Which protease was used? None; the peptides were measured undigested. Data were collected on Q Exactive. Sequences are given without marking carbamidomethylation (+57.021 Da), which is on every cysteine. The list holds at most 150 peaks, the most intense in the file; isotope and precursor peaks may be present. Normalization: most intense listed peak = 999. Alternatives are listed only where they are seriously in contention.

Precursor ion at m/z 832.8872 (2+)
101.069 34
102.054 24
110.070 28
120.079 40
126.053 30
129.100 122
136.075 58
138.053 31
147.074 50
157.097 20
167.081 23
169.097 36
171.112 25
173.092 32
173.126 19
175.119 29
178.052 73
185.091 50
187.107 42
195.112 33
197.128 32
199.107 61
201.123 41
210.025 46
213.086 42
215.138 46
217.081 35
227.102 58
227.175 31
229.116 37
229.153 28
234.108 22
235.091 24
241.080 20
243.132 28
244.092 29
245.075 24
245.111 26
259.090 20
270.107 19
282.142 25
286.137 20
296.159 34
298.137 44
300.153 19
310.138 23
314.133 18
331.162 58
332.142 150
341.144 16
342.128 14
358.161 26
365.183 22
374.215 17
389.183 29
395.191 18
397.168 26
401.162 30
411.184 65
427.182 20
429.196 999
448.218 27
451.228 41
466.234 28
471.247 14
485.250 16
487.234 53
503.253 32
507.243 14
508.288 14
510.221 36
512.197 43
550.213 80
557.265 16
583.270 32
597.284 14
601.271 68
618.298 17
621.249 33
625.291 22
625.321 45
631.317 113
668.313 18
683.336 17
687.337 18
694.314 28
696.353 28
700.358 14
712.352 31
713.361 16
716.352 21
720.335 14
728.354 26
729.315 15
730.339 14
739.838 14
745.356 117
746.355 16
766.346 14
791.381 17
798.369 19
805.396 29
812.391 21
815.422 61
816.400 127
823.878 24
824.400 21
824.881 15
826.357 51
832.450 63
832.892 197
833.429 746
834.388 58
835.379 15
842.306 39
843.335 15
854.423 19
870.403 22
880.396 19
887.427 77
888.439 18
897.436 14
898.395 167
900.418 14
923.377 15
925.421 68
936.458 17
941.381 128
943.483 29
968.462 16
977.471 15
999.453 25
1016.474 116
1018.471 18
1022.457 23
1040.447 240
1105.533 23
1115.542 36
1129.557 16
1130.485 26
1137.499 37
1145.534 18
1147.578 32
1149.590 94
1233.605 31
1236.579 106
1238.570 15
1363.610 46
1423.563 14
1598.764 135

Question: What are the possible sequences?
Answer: DPPSDDSQVVPVPPTD
Reliability: 99%

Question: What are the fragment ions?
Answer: 235.091: y2, 332.142: y3, 429.196: y4, 625.321: y6, 213.086: b2, 310.138: b3, 397.168: b4, 512.197: b5, 842.306: b8, 941.381: b9, 1040.447: b10, 1137.499: b11, 1236.579: b12, 217.081: y2-H2O, 314.133: y3-H2O, 411.184: y4-H2O, 923.377: b9-H2O, 185.091: a2, 282.142: a3, 823.878: parent-H2O^2+, 296.159: int. PPT, 101.069: immonium Q

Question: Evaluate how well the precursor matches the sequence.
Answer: Calculated m/z 832.8861 implies an error of +1.3 ppm.